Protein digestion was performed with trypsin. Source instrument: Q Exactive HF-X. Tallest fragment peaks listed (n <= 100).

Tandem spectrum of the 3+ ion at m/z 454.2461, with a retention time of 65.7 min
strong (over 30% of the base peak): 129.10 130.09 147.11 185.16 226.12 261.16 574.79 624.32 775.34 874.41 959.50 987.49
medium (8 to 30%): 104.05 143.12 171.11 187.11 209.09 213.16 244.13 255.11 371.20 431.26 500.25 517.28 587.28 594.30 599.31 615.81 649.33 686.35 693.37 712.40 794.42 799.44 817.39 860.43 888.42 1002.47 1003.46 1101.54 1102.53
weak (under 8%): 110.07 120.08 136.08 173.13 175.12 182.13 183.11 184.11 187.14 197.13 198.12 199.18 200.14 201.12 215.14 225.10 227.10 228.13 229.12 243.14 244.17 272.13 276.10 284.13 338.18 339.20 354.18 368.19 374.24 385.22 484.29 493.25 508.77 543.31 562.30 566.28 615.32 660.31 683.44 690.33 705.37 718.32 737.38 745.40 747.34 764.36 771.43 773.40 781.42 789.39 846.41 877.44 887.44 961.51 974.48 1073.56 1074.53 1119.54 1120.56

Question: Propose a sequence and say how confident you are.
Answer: IVDRIDSMGLNK (99%)

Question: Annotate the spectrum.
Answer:
104.05 imm M
129.10 y1-18
130.09 y1-17
143.12 int. GL-28
147.11 y1
171.11 int. GL
185.16 a2
200.14 int. LN-28
201.12 int. ID-28
213.16 b2
228.13 int. LN
229.12 int. ID
243.14 y2-18
244.13 y2-17
261.16 y2
272.13 int. DR
276.10 int. SMG
371.20 int. VDR
374.24 y3
385.22 int. DRI
431.26 y4
484.29 b4
500.25 int. DRID
508.77 y9-17^2
517.28 y9^2
562.30 y5
566.28 y10-17^2
574.79 y10^2
615.32 y11-18^2
615.81 y11-17^2
624.32 y11^2
649.33 y6
712.40 b6
747.34 y7-17
764.36 y7
771.43 a7
781.42 b7-18
799.44 b7
877.44 y8
959.50 a9
987.49 b9

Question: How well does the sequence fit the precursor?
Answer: Error in ppm: -1.1 (calculated m/z 454.2466).